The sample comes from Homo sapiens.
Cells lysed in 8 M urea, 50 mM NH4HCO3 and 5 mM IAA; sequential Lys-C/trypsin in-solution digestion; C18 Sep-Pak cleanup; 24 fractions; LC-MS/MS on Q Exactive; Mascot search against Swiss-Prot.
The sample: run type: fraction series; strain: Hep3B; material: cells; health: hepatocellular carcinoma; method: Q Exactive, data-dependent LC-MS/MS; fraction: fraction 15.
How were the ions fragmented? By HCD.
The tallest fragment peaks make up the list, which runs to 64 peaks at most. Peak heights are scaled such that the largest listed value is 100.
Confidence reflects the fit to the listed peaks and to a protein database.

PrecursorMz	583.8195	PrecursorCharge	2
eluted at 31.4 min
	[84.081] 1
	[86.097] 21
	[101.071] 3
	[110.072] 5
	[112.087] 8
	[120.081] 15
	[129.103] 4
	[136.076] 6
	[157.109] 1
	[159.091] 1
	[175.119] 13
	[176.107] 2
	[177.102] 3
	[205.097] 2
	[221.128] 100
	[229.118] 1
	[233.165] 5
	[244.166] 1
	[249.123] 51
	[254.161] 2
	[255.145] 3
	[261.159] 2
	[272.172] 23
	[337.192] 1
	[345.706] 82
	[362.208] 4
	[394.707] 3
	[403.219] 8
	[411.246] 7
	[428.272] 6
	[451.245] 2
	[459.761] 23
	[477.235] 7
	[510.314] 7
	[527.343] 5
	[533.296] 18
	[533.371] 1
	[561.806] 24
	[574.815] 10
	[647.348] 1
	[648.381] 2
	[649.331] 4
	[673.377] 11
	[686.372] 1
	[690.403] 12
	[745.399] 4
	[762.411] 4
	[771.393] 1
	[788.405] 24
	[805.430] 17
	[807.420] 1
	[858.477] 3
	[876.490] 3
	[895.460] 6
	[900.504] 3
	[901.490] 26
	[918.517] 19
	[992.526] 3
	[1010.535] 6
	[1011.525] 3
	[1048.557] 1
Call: TFLDYVRPR
Certainty: 99%
Modified residues: none
Elemental formula: C54H83N15O14
Backbone bonds with an ion: 8 of 8
Stretches of unproven order: none
Ion assignments:
221.128 → a2+
345.706 → y5++
249.123 → b2+
901.490 → y7-NH3+
788.405 → y6-NH3+
459.761 → y7++
272.172 → y2+
86.097 → immonium L/I
918.517 → y7+
533.296 → y8++
805.430 → y6+
120.081 → immonium F
175.119 → y1+
690.403 → y5+
673.377 → y5-NH3+
574.815 → p-H2O++
403.219 → y6++
112.087 → immonium R-NH3
411.246 → y3-NH3+
510.314 → y4-NH3+
477.235 → b4+
895.460 → b7+
136.076 → immonium Y
428.272 → y3+
527.343 → y4+
233.165 → int FL-CO
362.208 → b3+
255.145 → y2-NH3+
900.504 → y7-H2O+
992.526 → b8+
394.707 → y6-NH3++
254.161 → y2-H2O+
261.159 → int FL
451.245 → y7-NH3++
229.118 → int LD
157.109 → y1-H2O+
337.192 → y5-NH3++
1048.557 → y8-NH3+